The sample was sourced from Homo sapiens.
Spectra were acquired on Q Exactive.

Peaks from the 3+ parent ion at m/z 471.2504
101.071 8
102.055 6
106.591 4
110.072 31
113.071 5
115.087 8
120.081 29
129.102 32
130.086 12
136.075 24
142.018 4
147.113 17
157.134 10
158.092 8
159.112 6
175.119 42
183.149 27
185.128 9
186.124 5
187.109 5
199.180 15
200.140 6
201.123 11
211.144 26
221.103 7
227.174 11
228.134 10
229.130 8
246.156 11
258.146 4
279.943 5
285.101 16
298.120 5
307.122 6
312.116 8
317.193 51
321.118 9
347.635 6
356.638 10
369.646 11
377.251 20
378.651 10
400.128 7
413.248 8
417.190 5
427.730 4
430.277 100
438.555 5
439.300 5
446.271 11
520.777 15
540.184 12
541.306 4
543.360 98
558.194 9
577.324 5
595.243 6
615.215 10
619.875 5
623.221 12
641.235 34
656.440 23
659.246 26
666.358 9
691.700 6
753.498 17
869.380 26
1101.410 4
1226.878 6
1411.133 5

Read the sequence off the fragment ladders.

Given a precursor m/z of 471.2504 and a charge of 3+, the neutral mass equals 1410.729 Da.

y series | from C-terminus | start H2O + H+ (19.018):
y1 175.119: +156.101 = R
y2 246.156: +71.037 = A
y3 317.193: +71.037 = A
y4 430.277: +113.084 = L/I
y5 543.360: +113.083 = L/I
y6 656.440: +113.080 = L/I
y7 753.498: +97.058 = P
End of the y ladder to MH+: 658.24 = an unresolved gap

The b-ion series, read from the N-terminus, with a start of 1.007 (one proton):
b2 285.101: +284.094 = a gap that may be H + M(+15.99) (this step gives no order)
b3 400.128: +115.027 = D
b5 558.194: +158.066 = a gap that may be A + S, or G + T (this step gives no order)
b6 659.246: +101.052 = T
b8 869.380: +210.134 = a gap that may be L/I + P (this step gives no order)

What the steps support is [gap 284.094]D[gap 158.066]TPLLLAAR; they leave the rest open. Read L as L or I.

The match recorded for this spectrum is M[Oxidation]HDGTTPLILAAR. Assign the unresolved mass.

M[Oxidation]H weighs 284.094, for the gap of 284.094.
GT weighs 158.069, for the gap of 158.066.
Whole peptide: calculated 1410.729 Da, measured 1410.729.

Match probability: 0.99
Peak identities: 110.072 [imm(H)] | 157.134 [internal LA-CO] | 158.092 [y1-NH3] | 175.119 [y1] | 183.149 [internal PL-CO] | 185.128 [internal LA] | 199.180 [internal LI-CO] | 211.144 [internal PL] | 221.103 [b2-CH4SO] | 227.174 [internal LI] | 229.130 [y2-NH3] | 246.156 [y2] | 285.101 [b2] | 317.193 [y3] | 321.118 [b6-H2O^2+] | 369.646 [b7-H2O^2+] | 377.251 [y7^2+] | 378.651 [b7^2+] | 400.128 [b3] | 413.248 [y4-NH3] | 430.277 [y4] | 540.184 [b5-H2O] | 543.360 [y5] | 558.194 [b5] | 595.243 [b6-CH4SO] | 641.235 [b6-H2O] | 656.440 [y6] | 659.246 [b6] | 753.498 [y7] | 869.380 [b8]